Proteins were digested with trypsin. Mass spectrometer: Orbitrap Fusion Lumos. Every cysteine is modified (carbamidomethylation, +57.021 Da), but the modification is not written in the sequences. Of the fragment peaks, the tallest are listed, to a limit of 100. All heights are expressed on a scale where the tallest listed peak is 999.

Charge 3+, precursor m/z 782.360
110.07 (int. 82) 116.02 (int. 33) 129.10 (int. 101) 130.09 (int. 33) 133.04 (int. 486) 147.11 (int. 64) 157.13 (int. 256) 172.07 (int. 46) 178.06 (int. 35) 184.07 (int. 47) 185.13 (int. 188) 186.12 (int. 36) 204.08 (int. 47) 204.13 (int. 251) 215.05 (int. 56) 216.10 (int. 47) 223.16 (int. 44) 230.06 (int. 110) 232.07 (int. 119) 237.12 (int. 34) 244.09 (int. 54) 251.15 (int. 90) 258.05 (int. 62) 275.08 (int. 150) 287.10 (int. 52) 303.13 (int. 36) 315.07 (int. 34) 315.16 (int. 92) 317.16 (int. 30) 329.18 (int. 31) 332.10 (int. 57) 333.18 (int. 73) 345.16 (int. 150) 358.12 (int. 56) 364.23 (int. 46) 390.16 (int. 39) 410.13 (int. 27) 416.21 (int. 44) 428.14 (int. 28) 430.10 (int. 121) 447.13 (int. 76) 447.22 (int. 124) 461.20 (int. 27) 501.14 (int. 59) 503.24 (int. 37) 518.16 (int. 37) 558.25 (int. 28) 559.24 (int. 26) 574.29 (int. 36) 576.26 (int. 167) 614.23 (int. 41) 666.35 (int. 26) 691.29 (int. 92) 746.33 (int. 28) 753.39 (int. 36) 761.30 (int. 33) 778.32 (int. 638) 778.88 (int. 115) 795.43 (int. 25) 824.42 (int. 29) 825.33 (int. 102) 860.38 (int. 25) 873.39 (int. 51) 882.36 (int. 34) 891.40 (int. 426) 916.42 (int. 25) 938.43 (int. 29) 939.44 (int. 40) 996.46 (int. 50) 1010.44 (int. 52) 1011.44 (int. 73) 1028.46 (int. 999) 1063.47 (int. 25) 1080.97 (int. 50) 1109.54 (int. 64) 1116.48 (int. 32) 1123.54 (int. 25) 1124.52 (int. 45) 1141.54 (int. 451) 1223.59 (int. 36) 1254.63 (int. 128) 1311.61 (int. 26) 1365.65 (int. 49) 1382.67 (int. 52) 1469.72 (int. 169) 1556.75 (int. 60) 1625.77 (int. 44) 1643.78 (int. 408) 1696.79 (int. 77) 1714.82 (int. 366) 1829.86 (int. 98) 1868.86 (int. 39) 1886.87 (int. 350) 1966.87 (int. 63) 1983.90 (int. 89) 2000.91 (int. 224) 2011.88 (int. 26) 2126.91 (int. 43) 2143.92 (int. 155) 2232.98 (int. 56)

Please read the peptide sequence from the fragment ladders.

Charge 3+ and m/z 782.360 put the neutral mass of the precursor at 2344.058 Da.

y series, read from the C-terminus, starting from water plus a proton (19.018):
y1 147.11: +128.09 = K
y2 204.13: +57.02 = G
y3 333.18: +129.05 = E
y4 447.22: +114.04 = N
y5 576.26: +129.04 = E
y6 691.29: +115.03 = D
y7 778.32: +87.03 = S
y8 891.40: +113.08 = L/I
y9 1028.46: +137.06 = H
y10 1141.54: +113.08 = L/I
y11 1254.63: +113.09 = L/I
y13 1469.72: +215.09 = a gap, perhaps N + T, or Q + S
y14 1556.75: +87.03 = S
y15 1643.78: +87.03 = S
y16 1714.82: +71.04 = A
y17 1829.86: +115.04 = D
y18 1886.87: +57.01 = G
y19 2000.91: +114.04 = N
From the final y ion to the full peptide (MH+): 344.16 = a gap, left open

From the N-terminus, the b series, with one proton (1.007) as its origin:
b2 185.13: +184.12 = a gap, perhaps A + L/I
b3 345.16: +160.03 = C(+57.02)

Partial sequence: {184.12}CNGDASS{215.09}LLHLSDENEGK. Read L as L or I.

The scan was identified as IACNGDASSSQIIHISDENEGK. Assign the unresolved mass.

184.12 Da is IA, whose residues add up to 184.121.
215.09 Da is SQ, whose residues add up to 215.091.
Calculated mass 2344.060 Da; observed 2344.058 Da.

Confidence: firm, 99%
Peak identities: 110.07: H immonium, 129.10: y1-H2O+, 130.09: y1-NH3+, 133.04: C(cam) immonium, 147.11: y1+, 157.13: a2+, 172.07: int(NG), 185.13: b2+, 186.12: y2-H2O+, 204.08: int(AC-CO), 204.13: y2+, 216.10: int(SQ), 223.16: int(IH-CO), 232.07: int(AC), 244.09: int(EN), 251.15: int(IH), 275.08: int(CN), 287.10: int(NGD), 303.13: int(SSQ), 315.16: y3-H2O+, 317.16: a3+, 329.18: int(SQI), 332.10: int(CNG), 333.18: y3+, 345.16: b3+, 364.23: int(IIH), 390.16: int(SSSQ), 416.21: int(SSQI), 447.13: int(CNGD), 447.22: y4+, 558.25: y5-H2O+, 559.24: y5-NH3+, 576.26: y5+, 614.23: b6-NH3+, 691.29: y6+, 761.30: y7-NH3+, 778.32: y7+, 778.88: y14++, 873.39: y8-H2O+, 891.40: y8+, 1010.44: y9-H2O+, 1011.44: y9-NH3+, 1028.46: y9+, 1080.97: y20++, 1123.54: y10-H2O+, 1124.52: y10-NH3+, 1141.54: y10+, 1254.63: y11+, 1365.65: y12-NH3+, 1469.72: y13+, 1556.75: y14+, 1625.77: y15-H2O+, 1643.78: y15+, 1714.82: y16+, 1829.86: y17+, 1868.86: y18-H2O+, 1886.87: y18+, 1983.90: y19-NH3+, 2000.91: y19+, 2143.92: y20-NH3+